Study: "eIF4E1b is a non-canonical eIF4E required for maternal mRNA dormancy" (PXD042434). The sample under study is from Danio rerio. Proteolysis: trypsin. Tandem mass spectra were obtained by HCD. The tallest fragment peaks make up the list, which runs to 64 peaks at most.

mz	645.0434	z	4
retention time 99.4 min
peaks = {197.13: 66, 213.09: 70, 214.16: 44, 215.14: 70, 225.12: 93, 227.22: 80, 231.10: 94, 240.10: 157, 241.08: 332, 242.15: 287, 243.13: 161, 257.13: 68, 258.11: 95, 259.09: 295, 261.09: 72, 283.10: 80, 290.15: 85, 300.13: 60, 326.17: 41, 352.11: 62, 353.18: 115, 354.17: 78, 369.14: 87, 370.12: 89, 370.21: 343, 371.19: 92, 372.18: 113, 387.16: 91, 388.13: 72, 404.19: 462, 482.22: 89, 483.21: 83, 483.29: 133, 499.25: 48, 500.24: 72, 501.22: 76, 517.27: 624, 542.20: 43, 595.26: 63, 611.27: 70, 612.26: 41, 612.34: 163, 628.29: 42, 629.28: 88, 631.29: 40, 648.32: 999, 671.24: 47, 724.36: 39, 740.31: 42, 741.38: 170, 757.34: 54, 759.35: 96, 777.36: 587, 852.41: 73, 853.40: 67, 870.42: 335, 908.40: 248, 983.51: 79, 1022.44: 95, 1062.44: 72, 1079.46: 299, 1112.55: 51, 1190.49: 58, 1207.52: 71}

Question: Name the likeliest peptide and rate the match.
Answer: {"IQQLEEELEEEQGNMEMLNDR": 0.99}

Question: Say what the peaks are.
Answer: 214.16 a2, 215.14 int. LE-CO, 225.12 b2-NH3, 231.10 int. EE-CO, 240.10 int. EQ-H2O, 241.08 int. EE-H2O, 242.15 b2, 243.13 int. LE, 257.13 int. QQ, 258.11 int. EQ, 259.09 int. EE, 261.09 int. ME, 290.15 y2, 300.13 int. QGN, 353.18 b3-NH3, 354.17 int. LEE-H2O, 370.12 int. EEE-H2O, 370.21 b3, 372.18 int. LEE, 387.16 y3-NH3, 388.13 int. EEE, 404.19 y3, 483.29 b4, 499.25 int. QQLE, 501.22 int. LEEE, 517.27 y4, 595.26 y10-H2O(2+), 612.34 b5, 631.29 y5-NH3, 648.32 y5, 724.36 b6-NH3, 741.38 b6, 759.35 y6-H2O, 777.36 y6, 852.41 b7-H2O, 870.42 b7, 908.40 y7, 983.51 b8, 1022.44 y8, 1062.44 y9-NH3, 1079.46 y9, 1112.55 b9, 1190.49 y10-NH3, 1207.52 y10

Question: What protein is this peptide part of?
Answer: Myosin-11a isoform X1 (myh11a, A0A8M9QFE6), residues 1745 to 1765.

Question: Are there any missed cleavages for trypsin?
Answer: No missed cleavages.

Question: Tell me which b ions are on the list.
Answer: b2, b3, b4, b5, b6, b7, b8 and b9.